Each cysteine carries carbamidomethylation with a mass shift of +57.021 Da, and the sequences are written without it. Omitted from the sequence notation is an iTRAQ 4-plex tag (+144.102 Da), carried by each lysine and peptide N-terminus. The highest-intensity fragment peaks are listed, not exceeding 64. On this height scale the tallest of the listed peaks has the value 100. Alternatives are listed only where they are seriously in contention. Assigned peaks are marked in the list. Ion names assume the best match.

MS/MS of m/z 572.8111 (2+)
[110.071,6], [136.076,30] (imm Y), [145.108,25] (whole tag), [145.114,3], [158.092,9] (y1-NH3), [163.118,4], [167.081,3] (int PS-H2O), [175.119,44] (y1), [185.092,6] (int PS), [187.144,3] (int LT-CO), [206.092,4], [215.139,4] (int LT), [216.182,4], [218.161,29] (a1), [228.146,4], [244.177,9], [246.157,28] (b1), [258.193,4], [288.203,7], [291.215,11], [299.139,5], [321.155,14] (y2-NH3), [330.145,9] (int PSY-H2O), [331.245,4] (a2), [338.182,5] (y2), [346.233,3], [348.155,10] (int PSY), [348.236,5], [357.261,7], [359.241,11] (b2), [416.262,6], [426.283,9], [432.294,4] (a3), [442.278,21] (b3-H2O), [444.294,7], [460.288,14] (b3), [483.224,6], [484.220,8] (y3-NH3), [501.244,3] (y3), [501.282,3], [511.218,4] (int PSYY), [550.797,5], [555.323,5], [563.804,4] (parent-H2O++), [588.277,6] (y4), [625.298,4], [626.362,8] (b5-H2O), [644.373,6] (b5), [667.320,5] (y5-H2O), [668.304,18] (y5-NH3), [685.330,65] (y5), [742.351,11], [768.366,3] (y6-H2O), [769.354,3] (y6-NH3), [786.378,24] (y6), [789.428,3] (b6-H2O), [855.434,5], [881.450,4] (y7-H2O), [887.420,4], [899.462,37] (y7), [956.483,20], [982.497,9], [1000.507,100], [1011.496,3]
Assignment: TLTPSYYR
Posterior probability: 99%
Chemical formula: C50[13C]3H81N12[15N]O15; Calculated mass: 1143.6046 Da; Mass error: +2.7 ppm; Explained intensity: 64%; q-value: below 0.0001; Source protein: Ras-related protein Rab-18 (Rab18, P35293); Location: 72-79; Residues whose order the peaks leave open: none

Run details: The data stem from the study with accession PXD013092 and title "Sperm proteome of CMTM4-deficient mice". Material from Mus musculus was analysed. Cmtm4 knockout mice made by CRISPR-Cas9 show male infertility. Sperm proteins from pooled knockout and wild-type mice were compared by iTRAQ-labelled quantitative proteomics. Sample details: material: sperm; itraq mix: Cmtm4 knockout and wild type. The sample was digested using trypsin. The instrument used was Q Exactive.